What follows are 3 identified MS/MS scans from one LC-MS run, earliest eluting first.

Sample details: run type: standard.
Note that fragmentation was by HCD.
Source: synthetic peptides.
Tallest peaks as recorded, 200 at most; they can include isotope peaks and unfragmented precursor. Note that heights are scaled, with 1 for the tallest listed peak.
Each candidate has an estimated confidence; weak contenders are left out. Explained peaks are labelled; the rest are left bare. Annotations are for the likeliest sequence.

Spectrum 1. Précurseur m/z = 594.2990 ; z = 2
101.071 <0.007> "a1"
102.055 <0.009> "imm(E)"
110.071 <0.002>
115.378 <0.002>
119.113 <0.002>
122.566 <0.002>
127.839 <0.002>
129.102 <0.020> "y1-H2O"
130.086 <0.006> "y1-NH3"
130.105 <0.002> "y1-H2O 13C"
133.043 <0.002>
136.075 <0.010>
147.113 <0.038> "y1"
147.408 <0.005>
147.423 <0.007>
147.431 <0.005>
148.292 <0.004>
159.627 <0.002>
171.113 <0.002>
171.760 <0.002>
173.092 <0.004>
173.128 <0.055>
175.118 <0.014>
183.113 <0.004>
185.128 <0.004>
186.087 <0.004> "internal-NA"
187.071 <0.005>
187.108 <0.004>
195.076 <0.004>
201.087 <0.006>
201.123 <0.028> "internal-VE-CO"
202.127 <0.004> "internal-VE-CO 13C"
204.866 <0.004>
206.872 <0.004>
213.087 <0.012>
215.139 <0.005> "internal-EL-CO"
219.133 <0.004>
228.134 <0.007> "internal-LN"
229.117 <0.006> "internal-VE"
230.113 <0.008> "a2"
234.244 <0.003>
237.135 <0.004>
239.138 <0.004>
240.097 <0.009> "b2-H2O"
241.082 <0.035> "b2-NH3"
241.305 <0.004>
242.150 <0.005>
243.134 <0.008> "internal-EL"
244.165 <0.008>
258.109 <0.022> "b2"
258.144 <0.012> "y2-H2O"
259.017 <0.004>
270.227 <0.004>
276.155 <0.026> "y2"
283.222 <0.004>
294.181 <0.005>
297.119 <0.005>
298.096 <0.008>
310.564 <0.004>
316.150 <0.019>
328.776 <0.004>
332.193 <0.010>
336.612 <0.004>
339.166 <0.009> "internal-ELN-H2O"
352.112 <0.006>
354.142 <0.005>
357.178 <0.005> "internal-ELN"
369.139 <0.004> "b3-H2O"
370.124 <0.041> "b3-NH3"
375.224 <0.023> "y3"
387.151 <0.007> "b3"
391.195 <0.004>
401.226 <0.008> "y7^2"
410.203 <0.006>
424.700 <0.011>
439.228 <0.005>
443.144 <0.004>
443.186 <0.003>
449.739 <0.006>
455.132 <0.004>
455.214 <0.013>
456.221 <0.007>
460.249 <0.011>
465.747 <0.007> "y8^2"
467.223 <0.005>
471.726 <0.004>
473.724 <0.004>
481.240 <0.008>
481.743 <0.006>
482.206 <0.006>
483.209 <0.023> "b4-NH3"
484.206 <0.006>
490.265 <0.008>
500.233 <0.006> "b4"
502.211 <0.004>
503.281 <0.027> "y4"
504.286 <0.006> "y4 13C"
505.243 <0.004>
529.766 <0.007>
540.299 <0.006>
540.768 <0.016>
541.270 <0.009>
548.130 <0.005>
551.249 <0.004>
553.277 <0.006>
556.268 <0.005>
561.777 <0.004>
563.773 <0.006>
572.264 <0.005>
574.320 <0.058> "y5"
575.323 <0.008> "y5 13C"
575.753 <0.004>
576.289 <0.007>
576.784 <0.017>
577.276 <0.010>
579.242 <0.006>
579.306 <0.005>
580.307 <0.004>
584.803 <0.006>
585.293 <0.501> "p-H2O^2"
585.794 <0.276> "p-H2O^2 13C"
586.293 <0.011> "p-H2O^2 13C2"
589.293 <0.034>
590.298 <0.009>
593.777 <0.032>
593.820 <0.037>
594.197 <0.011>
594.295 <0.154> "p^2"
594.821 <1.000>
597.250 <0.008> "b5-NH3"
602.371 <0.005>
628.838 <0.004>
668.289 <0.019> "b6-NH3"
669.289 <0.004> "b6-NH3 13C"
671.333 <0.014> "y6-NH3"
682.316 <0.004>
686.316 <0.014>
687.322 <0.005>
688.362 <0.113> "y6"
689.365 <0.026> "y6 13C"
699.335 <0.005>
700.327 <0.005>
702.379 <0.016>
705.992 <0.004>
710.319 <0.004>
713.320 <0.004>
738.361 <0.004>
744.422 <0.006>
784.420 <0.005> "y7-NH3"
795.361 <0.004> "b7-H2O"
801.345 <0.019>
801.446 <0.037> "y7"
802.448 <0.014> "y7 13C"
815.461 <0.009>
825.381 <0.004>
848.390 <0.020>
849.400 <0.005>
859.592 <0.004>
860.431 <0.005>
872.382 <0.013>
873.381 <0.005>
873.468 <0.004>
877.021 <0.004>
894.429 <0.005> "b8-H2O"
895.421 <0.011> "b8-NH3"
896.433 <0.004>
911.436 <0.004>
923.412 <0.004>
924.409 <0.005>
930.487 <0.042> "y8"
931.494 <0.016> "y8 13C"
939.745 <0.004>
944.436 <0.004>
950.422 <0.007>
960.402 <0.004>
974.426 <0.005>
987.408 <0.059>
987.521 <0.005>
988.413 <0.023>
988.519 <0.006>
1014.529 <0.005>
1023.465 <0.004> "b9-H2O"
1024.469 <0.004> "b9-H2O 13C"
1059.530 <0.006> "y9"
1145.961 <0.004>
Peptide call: QEELNAQVEK
Confidence in the match: 99%
Mass error: +0.4 ppm
Order not fixed by the main ion series: none

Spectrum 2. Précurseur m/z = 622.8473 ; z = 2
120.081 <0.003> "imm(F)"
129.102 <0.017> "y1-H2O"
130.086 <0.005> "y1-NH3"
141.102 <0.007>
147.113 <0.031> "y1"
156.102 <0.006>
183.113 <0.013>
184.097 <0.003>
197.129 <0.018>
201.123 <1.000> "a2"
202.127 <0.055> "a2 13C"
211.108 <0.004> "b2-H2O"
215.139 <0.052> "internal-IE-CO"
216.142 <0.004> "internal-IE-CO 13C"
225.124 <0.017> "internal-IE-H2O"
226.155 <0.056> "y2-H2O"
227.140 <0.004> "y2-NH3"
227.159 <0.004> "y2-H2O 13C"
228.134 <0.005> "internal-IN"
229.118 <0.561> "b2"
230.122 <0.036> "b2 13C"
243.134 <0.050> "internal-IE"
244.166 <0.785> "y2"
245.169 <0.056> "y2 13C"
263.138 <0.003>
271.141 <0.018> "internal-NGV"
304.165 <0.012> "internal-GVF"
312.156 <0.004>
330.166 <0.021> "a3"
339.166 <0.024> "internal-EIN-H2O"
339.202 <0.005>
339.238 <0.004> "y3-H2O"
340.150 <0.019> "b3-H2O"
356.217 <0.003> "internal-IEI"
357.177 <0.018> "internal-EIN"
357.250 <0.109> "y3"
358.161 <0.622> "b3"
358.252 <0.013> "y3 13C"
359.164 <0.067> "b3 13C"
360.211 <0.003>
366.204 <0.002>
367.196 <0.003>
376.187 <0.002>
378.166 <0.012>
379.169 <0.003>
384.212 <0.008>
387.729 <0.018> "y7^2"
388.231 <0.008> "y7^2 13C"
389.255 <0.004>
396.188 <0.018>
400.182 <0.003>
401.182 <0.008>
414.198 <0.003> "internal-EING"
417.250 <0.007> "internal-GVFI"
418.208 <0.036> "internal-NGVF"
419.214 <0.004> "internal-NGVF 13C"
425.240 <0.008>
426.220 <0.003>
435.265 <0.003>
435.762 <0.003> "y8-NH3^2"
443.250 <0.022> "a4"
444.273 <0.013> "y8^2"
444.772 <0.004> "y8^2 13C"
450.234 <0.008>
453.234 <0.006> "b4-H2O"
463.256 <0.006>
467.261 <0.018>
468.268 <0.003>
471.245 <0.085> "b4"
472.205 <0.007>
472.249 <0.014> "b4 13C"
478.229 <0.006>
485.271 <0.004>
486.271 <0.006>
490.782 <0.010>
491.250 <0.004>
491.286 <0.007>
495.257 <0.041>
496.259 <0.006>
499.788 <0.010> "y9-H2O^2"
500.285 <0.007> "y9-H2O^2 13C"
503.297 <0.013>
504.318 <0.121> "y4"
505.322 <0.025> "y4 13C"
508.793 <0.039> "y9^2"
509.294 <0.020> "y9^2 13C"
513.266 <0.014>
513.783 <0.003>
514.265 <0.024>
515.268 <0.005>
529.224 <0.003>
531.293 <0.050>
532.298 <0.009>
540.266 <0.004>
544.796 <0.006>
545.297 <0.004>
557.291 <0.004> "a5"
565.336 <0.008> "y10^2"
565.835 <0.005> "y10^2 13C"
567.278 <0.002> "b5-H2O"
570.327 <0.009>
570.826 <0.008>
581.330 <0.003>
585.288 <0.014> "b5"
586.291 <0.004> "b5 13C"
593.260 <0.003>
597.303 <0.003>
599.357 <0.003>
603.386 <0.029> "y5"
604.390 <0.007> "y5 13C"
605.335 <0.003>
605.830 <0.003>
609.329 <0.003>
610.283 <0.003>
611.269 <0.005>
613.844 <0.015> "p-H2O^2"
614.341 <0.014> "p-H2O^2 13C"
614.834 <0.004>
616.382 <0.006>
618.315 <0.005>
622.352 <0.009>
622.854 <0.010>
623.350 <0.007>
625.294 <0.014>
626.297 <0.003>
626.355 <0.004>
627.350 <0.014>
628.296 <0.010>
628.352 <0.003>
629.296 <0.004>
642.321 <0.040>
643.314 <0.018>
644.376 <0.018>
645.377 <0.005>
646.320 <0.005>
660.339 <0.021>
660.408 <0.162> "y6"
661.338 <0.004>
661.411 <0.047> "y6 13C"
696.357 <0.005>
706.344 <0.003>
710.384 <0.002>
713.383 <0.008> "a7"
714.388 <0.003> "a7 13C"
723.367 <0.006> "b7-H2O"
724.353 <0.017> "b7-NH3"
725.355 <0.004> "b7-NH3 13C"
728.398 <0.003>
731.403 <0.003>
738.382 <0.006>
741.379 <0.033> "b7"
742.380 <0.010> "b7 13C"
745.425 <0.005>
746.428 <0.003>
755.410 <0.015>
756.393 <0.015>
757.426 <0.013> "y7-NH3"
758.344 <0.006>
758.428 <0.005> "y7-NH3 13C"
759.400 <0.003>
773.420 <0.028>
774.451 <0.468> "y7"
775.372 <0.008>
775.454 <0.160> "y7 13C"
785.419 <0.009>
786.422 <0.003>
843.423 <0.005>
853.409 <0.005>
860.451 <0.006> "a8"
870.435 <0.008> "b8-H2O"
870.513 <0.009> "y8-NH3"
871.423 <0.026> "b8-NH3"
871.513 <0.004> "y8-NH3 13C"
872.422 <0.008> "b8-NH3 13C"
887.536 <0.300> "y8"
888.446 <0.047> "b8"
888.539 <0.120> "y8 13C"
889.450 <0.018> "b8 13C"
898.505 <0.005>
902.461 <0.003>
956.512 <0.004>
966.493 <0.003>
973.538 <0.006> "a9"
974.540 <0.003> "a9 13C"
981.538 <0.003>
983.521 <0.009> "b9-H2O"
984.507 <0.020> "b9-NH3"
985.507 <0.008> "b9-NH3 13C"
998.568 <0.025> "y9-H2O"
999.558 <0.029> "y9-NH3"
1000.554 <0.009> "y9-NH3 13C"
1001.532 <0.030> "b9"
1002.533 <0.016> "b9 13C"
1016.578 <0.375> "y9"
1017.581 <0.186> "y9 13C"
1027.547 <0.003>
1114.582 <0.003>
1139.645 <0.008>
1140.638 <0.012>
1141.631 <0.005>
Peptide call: DIEINGVFIPK
Confidence in the match: 99%
Mass error: -1.0 ppm
Order not fixed by the main ion series: none

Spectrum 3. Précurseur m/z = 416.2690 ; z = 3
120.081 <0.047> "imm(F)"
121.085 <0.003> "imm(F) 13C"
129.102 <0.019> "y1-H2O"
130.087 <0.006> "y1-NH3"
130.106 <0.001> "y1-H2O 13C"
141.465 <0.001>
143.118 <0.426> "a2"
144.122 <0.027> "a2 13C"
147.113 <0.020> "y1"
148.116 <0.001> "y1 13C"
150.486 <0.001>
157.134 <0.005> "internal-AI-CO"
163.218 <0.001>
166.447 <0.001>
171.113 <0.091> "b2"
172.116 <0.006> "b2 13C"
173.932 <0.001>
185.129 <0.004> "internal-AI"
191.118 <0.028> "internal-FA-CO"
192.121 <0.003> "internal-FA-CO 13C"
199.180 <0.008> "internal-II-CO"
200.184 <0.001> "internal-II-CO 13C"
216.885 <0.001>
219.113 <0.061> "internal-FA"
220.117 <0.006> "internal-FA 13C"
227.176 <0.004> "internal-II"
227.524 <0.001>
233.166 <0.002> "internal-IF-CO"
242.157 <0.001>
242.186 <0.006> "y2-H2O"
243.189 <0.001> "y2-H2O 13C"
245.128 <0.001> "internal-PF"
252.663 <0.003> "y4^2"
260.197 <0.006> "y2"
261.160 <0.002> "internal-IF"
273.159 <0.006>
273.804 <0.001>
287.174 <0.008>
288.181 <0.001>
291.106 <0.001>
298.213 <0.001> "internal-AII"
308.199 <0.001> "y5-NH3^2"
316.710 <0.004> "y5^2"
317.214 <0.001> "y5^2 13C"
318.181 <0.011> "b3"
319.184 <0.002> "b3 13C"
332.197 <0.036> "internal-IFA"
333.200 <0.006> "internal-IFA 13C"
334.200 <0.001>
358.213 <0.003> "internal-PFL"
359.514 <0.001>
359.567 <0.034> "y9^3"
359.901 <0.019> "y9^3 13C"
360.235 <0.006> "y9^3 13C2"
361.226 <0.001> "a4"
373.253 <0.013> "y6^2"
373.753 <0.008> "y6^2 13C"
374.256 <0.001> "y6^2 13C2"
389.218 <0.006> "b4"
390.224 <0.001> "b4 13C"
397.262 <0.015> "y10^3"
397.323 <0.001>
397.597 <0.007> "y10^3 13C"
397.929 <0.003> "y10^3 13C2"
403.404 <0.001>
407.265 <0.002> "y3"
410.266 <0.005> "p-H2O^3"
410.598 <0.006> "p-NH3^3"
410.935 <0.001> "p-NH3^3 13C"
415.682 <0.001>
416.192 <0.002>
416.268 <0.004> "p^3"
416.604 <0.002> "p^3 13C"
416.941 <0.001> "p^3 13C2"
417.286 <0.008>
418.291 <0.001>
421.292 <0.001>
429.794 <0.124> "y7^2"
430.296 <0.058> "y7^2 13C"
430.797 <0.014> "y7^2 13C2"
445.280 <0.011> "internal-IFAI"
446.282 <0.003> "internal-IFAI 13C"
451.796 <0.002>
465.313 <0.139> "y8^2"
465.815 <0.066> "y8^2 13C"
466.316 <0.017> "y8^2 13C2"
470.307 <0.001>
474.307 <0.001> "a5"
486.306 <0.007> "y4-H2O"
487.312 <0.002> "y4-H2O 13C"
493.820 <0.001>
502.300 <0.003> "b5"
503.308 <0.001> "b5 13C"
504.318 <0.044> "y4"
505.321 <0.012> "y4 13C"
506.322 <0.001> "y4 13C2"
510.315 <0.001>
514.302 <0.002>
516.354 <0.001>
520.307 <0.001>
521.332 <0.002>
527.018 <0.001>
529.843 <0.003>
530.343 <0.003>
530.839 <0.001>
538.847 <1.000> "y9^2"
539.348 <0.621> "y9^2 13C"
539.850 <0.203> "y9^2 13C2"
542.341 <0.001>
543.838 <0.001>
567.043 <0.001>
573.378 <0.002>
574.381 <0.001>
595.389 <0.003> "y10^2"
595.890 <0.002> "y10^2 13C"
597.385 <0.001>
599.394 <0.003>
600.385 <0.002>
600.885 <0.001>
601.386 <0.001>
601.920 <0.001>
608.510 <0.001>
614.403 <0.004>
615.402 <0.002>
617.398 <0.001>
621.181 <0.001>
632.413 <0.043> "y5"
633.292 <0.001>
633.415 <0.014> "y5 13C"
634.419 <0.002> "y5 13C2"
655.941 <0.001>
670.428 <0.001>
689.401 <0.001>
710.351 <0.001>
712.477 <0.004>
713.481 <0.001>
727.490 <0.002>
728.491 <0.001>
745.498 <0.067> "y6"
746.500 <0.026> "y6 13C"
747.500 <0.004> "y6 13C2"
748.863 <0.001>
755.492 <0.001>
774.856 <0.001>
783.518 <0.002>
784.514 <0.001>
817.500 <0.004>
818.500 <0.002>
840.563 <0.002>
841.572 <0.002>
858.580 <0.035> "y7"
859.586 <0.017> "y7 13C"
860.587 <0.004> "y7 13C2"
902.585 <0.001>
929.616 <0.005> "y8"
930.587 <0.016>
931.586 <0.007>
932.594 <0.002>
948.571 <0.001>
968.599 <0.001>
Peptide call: GIFAIIKPFLK
Confidence in the match: 99%
Mass error: +0.2 ppm
Order not fixed by the main ion series: none